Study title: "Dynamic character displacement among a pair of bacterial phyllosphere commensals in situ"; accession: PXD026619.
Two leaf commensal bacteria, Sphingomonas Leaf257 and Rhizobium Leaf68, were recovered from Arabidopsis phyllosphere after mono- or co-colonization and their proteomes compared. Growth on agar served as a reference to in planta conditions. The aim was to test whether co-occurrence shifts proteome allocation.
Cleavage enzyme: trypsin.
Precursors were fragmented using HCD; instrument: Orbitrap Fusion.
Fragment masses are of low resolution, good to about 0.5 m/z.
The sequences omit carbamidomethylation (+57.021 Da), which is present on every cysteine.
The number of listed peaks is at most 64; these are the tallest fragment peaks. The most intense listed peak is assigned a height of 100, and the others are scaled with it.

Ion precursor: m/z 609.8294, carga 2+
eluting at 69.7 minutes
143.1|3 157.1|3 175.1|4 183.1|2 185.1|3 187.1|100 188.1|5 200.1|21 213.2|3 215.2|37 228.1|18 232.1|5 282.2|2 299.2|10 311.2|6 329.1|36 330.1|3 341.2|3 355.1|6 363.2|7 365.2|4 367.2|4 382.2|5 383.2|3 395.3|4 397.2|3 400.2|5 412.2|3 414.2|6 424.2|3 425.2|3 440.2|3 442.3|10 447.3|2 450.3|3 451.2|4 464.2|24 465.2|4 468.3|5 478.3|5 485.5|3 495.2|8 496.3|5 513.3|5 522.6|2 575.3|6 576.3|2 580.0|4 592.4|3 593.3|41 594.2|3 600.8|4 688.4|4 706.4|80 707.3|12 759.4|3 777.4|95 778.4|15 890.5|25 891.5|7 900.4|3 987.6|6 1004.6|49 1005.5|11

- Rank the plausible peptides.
  TLNLALETMGR, probability 99%

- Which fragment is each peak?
  157.1 [y1-18] | 175.1 [y1] | 187.1 [a2] | 215.2 [b2] | 232.1 [y2] | 311.2 [b3-18] | 329.1 [b3] | 363.2 [y3] | 414.2 [a4] | 424.2 [b4-18] | 442.3 [b4] | 447.3 [y4-17] | 464.2 [y4] | 465.2 [y4+i] | 495.2 [b5-18] | 513.3 [b5] | 575.3 [y5-18] | 593.3 [y5] | 594.2 [y5+i] | 688.4 [y6-18] | 706.4 [y6] | 707.3 [y6+i] | 759.4 [y7-18] | 777.4 [y7] | 778.4 [y7+i] | 890.5 [y8] | 891.5 [y8+i] | 1004.6 [y9] | 1005.5 [y9+i]

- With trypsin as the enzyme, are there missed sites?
  Missed sites: 0.